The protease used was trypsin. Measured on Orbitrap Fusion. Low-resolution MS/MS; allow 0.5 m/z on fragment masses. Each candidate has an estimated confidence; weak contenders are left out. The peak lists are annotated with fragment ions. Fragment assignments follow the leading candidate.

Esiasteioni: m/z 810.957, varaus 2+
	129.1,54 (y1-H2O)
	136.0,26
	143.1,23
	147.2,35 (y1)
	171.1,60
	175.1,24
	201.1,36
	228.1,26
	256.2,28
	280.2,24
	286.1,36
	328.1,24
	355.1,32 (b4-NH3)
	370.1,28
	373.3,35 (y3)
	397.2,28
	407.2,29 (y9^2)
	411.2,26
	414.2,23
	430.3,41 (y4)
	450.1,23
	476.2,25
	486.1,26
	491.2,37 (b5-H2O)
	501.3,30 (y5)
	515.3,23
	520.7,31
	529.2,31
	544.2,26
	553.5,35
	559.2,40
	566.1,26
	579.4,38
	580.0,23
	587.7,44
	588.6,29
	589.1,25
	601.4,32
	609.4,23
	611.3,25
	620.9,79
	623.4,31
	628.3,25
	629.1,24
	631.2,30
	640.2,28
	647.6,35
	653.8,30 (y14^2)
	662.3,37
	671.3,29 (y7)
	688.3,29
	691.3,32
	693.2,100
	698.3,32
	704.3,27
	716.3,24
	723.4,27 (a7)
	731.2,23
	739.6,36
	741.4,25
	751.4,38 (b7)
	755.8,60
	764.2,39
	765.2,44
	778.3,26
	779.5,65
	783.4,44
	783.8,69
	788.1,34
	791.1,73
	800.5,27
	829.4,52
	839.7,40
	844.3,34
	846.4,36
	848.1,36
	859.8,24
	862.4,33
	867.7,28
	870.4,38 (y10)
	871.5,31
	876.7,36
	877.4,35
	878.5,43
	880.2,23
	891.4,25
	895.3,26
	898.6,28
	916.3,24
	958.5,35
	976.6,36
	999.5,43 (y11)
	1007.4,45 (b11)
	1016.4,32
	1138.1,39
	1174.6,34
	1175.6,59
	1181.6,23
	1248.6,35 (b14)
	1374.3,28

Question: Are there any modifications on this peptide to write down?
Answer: None to report.

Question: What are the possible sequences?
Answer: SNIGHLEGAAGIAGLIK
Match probability: 98%

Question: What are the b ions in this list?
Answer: b7, b11 and b14.

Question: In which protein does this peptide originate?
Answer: Beta-ketoacyl synthase (Tery_3819, Q10Y11), residues 356 to 372.

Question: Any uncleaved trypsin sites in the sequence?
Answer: No.

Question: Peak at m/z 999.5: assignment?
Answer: That peak, m/z 999.5, is y11: the last 11 residues (EGAAGIAGLIK), charge 1+.